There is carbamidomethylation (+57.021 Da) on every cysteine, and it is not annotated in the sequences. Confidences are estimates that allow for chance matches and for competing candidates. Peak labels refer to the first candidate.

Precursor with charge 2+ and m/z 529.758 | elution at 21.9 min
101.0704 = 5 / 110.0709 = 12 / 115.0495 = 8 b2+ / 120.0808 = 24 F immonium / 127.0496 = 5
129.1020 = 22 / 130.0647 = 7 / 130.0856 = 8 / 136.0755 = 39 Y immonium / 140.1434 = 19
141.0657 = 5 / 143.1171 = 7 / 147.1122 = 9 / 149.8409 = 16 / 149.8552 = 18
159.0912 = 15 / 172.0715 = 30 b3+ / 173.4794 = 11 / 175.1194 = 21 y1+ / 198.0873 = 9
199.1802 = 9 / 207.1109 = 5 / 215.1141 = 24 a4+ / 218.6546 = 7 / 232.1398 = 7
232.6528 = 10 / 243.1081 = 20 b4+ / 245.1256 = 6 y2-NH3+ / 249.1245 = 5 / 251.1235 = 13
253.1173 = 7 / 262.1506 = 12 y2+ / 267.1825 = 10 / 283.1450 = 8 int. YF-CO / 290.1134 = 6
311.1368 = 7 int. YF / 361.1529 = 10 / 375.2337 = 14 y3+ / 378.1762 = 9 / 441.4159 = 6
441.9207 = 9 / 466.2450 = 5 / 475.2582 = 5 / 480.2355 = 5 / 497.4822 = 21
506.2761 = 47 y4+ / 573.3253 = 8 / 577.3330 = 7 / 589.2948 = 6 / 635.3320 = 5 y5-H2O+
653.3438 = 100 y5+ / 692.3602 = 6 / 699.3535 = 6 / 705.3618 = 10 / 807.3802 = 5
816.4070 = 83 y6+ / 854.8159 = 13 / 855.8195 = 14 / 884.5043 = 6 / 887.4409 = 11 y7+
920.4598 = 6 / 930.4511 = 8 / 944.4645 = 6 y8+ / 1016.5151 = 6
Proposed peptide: GGGAYFMISR (high, 99%)
Molecular formula: C47H71N13O13S | Calculated mass: 1057.5015 Da | Bond coverage: 8 of 9

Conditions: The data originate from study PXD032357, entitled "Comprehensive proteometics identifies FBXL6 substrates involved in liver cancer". Sampled organism(s): Mus musculus. Conditions of this sample: material: liver tissue; health: normal tissue. The sample was digested using trypsin. Spectra were acquired by HCD fragmentation; the instrument was Orbitrap Fusion.